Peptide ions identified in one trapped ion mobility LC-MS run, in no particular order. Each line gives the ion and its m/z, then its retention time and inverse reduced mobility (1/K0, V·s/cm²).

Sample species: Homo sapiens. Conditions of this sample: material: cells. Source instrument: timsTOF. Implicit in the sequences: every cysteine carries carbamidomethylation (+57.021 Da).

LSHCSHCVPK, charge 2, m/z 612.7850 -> 1/K0 0.940, RT 6.6 min
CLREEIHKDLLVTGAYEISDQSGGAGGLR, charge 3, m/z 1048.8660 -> 1/K0 1.059, RT 50.3 min
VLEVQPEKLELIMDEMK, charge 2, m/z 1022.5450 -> 1/K0 1.225, RT 75.3 min
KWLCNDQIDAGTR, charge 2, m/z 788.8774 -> 1/K0 1.041, RT 25.5 min
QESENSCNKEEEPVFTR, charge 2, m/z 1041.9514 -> 1/K0 1.160, RT 16.5 min
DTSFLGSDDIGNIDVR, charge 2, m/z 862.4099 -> 1/K0 1.113, RT 61.6 min
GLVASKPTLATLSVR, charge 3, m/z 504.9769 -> 1/K0 0.861, RT 41.8 min
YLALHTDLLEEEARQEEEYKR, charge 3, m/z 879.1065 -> 1/K0 1.087, RT 46.8 min
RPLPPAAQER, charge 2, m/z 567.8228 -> 1/K0 0.895, RT 8.1 min
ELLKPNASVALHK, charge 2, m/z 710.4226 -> 1/K0 1.008, RT 23.7 min
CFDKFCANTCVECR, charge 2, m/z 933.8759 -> 1/K0 1.109, RT 26.7 min
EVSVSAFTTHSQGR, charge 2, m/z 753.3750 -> 1/K0 1.024, RT 25.5 min
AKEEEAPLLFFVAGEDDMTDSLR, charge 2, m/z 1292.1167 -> 1/K0 1.330, RT 82.1 min
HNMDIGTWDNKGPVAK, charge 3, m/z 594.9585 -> 1/K0 0.889, RT 26.7 min
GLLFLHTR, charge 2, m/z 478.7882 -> 1/K0 0.862, RT 41.2 min
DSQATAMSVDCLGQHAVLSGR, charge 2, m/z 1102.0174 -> 1/K0 1.351, RT 44.6 min
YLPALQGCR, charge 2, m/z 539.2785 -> 1/K0 0.885, RT 30.7 min
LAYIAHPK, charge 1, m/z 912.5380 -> 1/K0 1.112, RT 12.6 min
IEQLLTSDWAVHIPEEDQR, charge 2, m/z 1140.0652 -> 1/K0 1.249, RT 64.8 min
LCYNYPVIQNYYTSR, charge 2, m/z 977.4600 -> 1/K0 1.170, RT 55.8 min
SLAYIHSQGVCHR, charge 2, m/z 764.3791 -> 1/K0 1.064, RT 13.5 min
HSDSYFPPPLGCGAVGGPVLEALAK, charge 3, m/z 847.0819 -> 1/K0 0.949, RT 78.7 min
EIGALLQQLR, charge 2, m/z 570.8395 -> 1/K0 0.903, RT 58.8 min
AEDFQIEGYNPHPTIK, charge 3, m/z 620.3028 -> 1/K0 0.897, RT 39.4 min
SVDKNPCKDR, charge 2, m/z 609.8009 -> 1/K0 0.912, RT 5.9 min
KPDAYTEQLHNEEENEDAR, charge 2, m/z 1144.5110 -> 1/K0 1.229, RT 14.8 min
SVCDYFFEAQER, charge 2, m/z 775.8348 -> 1/K0 1.030, RT 53.1 min
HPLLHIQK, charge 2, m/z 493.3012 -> 1/K0 0.856, RT 11.0 min
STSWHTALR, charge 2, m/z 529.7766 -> 1/K0 0.862, RT 16.2 min
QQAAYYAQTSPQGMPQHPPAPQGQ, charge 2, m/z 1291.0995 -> 1/K0 1.328, RT 32.2 min
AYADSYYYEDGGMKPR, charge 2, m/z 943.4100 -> 1/K0 1.197, RT 27.8 min
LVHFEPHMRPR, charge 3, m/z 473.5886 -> 1/K0 0.842, RT 15.5 min
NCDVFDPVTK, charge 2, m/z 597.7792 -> 1/K0 0.910, RT 33.3 min
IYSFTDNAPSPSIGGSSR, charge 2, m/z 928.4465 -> 1/K0 1.114, RT 43.7 min
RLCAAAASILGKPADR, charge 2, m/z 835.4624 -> 1/K0 1.099, RT 28.0 min
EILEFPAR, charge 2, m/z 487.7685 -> 1/K0 0.843, RT 44.8 min
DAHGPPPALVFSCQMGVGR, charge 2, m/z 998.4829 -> 1/K0 1.176, RT 55.0 min
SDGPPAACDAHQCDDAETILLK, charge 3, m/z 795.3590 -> 1/K0 0.941, RT 39.5 min
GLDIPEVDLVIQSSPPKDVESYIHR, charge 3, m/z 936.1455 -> 1/K0 0.987, RT 79.6 min
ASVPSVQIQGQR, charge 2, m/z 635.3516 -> 1/K0 0.937, RT 25.5 min
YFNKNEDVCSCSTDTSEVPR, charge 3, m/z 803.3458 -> 1/K0 0.929, RT 22.3 min
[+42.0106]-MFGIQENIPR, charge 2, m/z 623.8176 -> 1/K0 0.987, RT 71.4 min
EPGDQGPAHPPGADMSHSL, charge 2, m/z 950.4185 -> 1/K0 1.115, RT 27.5 min
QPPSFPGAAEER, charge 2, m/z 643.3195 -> 1/K0 0.979, RT 25.9 min
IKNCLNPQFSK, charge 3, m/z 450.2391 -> 1/K0 0.786, RT 18.4 min
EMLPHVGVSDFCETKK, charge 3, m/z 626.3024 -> 1/K0 0.915, RT 37.6 min
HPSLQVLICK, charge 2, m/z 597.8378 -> 1/K0 0.937, RT 35.0 min
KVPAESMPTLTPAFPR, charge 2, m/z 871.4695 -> 1/K0 1.117, RT 50.3 min
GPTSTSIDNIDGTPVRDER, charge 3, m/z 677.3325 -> 1/K0 0.912, RT 26.9 min
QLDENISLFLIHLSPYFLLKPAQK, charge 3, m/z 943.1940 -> 1/K0 1.164, RT 89.6 min
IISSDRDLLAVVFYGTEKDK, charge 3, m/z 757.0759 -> 1/K0 1.054, RT 69.1 min
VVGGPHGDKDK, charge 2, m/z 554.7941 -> 1/K0 0.873, RT 1.1 min